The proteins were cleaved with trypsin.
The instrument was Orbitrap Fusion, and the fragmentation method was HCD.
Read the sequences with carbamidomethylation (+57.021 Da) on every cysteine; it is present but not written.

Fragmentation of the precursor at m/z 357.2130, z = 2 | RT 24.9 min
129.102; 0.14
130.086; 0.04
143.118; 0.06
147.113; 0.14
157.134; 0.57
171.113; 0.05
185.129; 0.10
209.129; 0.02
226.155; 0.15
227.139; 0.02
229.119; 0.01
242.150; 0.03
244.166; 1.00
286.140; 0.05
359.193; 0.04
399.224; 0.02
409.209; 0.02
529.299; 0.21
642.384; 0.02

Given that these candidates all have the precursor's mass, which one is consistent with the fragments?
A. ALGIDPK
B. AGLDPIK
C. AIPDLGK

The answer is A.

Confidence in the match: confident
Assigned peaks:
- 147.113: y1
- 244.166: y2
- 359.193: y3
- 529.299: y5
- 642.384: y6
- 185.129: b2
- 242.150: b3
- 129.102: y1-H2O
- 130.086: y1-NH3
- 226.155: y2-H2O
- 227.139: y2-NH3
- 157.134: a2
- 143.118: internal-LG-CO
- 171.113: internal-LG
- 229.119: internal-ID
- 286.140: internal-GID
- 399.224: internal-LGID